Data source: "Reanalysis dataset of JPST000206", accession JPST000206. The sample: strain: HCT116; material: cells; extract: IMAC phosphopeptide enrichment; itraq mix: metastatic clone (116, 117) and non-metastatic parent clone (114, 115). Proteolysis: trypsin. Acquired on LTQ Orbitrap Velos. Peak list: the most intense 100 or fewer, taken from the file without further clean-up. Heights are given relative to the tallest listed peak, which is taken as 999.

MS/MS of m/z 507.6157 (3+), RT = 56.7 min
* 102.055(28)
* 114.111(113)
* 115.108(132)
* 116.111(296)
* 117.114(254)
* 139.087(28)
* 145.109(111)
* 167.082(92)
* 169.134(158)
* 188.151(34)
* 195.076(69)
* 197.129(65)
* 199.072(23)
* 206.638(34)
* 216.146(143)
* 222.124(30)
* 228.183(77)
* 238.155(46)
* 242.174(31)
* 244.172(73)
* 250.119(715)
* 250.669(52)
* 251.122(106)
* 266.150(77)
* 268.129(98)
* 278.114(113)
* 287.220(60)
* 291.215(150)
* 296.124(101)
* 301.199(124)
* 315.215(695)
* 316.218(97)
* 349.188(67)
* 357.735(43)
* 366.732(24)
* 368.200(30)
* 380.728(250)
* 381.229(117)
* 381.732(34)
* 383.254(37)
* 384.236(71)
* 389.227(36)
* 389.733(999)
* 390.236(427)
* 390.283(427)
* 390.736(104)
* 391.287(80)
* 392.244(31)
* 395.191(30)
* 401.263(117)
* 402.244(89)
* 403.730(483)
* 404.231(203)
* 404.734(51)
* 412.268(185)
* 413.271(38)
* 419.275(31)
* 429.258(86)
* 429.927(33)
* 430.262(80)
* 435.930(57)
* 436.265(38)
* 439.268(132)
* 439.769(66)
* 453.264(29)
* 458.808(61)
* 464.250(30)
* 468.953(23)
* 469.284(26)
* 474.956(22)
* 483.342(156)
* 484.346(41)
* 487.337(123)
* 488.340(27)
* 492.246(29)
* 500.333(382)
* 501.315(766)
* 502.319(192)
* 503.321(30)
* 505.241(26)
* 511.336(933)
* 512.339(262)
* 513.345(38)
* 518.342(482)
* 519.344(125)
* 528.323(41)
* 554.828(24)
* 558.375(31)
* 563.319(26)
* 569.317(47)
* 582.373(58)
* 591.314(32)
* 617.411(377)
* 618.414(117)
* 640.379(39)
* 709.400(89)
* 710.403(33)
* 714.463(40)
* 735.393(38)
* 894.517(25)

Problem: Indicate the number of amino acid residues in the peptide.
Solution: 11 residues in total.

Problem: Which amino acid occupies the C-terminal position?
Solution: Valine, V.

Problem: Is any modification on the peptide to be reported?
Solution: Yes. Reportable: an iTRAQ 4-plex tag on the N-terminus, phosphorylation on S6 and an iTRAQ 4-plex tag on K10.

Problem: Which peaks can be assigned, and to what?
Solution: 390.28 -> y(2) +K(itraq4)V, 518.34 -> y(3) +Q, 617.41 -> y(4) +V, 714.46 -> y(5) +P, 357.74 -> y(5) 2+, 216.15 -> b(1) +(itraq4)-A, 315.22 -> b(2) +V, 412.27 -> b(3) +P, 511.34 -> b(4) +V, 640.38 -> b(5) +E, 500.33 -> y(3)-H2O, 501.32 -> y(3)-NH3, 392.24 -> y(6)-H3PO4 2+, 554.83 -> y(9)-H3PO4 2+, 709.40 -> b(6)-H3PO4, 188.15 -> a(1), 287.22 -> a(2), 483.34 -> a(4), 474.96 -> prec-H3PO4 3+, 169.13 -> internal-VP-CO, 197.13 -> internal-VP, 401.26 -> internal-QK(itraq4), 102.06 -> imm. E, 145.11 -> whole tag, 114.11 -> reporter ion, 115.11 -> reporter ion, 116.11 -> reporter ion, 117.11 -> reporter ion, 316.22 -> b(2) isotope, 391.29 -> y(2) isotope, 413.27 -> b(3) isotope, 484.35 -> a(4) isotope, 502.32 -> y(3)-NH3 isotope, 503.32 -> y(3)-NH3 2nd isotope, 512.34 -> b(4) isotope, 513.35 -> b(4) 2nd isotope, 519.34 -> y(3) isotope, 618.41 -> y(4) isotope, 710.40 -> b(6)-H3PO4 isotope

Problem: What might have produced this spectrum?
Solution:
1. (itraq4)-AVPVES(ph)PVQK(itraq4)V: 0.99

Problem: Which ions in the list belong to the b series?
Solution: b1, b2, b3, b4 and b5.